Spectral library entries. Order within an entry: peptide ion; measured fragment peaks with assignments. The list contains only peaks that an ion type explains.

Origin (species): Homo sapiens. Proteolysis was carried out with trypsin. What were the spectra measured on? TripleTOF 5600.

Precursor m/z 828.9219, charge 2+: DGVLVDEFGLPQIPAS
86.10 19 Imm-L/I
120.08 11 Imm-F
169.10 17 int. PA
226.12 61 int. PQ
256.13 17 y3-H2O
272.12 23 b3
274.14 100 y3
385.21 17 b4
387.23 14 y4
484.27 9 b5
612.33 26 y6
728.34 9 b7
932.45 16 b9
1027.50 10 b10-H2O
1045.52 27 b10
Certainty: confident